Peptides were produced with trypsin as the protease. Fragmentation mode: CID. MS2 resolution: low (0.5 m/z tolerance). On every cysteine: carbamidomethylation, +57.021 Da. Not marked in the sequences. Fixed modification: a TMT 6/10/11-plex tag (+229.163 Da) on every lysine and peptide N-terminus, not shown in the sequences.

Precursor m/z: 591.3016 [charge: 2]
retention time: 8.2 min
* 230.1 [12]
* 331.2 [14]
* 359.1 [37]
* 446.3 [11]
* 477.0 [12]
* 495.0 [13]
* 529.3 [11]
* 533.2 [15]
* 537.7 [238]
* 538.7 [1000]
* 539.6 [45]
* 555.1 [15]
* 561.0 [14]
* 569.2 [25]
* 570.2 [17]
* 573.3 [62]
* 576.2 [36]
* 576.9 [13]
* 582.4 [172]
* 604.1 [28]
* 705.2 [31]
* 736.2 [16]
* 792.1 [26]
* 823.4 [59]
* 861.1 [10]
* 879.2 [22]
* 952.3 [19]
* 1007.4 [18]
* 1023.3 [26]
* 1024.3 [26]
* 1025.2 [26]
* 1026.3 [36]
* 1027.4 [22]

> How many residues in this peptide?
9 residues in total.

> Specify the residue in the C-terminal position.
Arginine, R.

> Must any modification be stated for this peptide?
None.

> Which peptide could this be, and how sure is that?
ESSATSSQR
Confidence: 0.99

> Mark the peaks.
582.4 precursor-H2O^2, 823.4 y8, 359.1 b1, 576.2 a4, 705.2 b5, 604.1 b4, 792.1 b6, 879.2 b7, 1007.4 b8

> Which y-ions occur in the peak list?
y8.

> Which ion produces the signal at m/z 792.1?
m/z 792.1 is labelled b6, which refers to the first 6 residues (ESSATS), charge 1+.